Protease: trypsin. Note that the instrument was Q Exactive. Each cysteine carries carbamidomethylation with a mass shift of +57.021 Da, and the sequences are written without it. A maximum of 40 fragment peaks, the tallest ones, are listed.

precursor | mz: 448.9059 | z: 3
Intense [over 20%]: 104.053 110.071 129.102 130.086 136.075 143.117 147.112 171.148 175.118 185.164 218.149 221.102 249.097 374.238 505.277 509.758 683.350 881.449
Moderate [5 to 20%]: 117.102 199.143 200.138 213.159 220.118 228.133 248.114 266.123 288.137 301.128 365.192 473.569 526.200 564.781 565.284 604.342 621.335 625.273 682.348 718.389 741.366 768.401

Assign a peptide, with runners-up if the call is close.
#1 VVQHYNVMGVAK: confident

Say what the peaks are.
M immonium at 104.053, H immonium at 110.071, y1-H2O at 129.102, y1-NH3 at 130.086, Y immonium at 136.075, y1 at 147.112, a2 at 171.148, b2 at 199.143, y2-H2O at 200.138, y2 at 218.149, internal VQ at 228.133, internal QH at 266.123, internal VMG at 288.137, internal HY at 301.128, internal VQH at 365.192, y4 at 374.238, y5 at 505.277, y9^2 at 509.758, y6 at 604.342, y7 at 718.389, b6 at 741.366, y8 at 881.449

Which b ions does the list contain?
b2 and b6.

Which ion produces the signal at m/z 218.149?
The ion at m/z 218.149 is y2, corresponding to the last 2 residues (AK), charge 1+.

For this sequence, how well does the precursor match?
Theoretical m/z 448.9079; mass error -4.5 ppm.